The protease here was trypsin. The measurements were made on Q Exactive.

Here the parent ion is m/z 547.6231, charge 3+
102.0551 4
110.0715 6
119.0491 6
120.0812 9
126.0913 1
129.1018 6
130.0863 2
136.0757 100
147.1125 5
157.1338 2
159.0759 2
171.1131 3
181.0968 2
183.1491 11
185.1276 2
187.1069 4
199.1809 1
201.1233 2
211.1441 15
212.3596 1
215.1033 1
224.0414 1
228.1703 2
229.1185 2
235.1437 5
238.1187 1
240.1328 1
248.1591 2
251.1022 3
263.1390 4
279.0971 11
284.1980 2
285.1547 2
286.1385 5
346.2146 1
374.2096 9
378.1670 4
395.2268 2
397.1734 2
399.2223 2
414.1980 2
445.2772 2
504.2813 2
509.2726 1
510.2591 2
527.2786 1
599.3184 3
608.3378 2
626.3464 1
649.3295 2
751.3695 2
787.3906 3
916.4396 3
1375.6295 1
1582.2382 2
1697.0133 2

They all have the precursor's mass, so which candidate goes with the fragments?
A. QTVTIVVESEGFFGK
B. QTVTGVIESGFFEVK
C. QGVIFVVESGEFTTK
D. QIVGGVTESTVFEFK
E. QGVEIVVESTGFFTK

Result: E, QGVEIVVESTGFFTK.

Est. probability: 0.99
Assigned peaks: 147.1125 y1 | 248.1591 y2 | 395.2268 y3 | 599.3184 y5 | 787.3906 y7 | 916.4396 y8 | 285.1547 b3 | 414.1980 b4 | 527.2786 b5 | 626.3464 b6 | 129.1018 y1-H2O | 130.0863 y1-NH3 | 263.1390 y4-NH3^2+ | 397.1734 b4-NH3 | 509.2726 b5-H2O | 510.2591 b5-NH3 | 608.3378 b6-H2O | 102.0551 immonium E | 120.0812 immonium F